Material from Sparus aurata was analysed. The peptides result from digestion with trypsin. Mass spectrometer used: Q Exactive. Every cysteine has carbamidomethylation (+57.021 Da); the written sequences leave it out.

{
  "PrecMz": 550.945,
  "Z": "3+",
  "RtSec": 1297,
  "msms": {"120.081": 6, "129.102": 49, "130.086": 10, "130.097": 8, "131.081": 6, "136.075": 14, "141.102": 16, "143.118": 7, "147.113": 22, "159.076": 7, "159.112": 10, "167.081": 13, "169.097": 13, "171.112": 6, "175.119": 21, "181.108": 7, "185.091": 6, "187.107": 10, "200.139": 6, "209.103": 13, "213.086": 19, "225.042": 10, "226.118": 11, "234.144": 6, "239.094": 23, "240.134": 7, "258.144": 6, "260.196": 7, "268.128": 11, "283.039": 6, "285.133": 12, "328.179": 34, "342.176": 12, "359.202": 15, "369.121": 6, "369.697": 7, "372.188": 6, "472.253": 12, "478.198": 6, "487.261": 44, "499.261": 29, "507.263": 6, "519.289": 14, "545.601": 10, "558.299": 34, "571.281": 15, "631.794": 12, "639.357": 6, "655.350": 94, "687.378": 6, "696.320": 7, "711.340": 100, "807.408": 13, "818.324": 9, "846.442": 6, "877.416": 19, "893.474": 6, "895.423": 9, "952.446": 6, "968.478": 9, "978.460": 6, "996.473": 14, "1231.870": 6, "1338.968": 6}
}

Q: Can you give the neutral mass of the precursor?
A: By the relation M = (m/z − 1.00728) × 3, M is 1649.813 Da.

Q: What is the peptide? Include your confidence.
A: RGPSTPDPSTPAGAPSR
Confidence: very high, 99%

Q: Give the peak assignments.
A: int. PA-CO = 141.102; int. PS-H2O = 167.081; int. PA = 169.097; y(1) = 175.119; int. PS = 185.091; int. PD = 213.086; int. PAG = 226.118; y(7)++ = 328.179; y(3)-NH3 = 342.176; y(3) = 359.202; y(8)-H2O++ = 369.697; y(5) = 487.261; b(5) = 499.261; y(6) = 558.299; y(7) = 655.350; b(7) = 711.340; b(9)-H2O = 877.416; b(9) = 895.423; a(10) = 968.478; b(10)-H2O = 978.460; b(10) = 996.473

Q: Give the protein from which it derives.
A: CLPTM1 regulator of GABA type A receptor forward trafficking (CLPTM1, A0A671W5M2), residues 75 to 91.

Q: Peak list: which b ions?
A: b5, b7, b9 and b10.

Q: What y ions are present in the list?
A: y1, y3, y5, y6 and y7.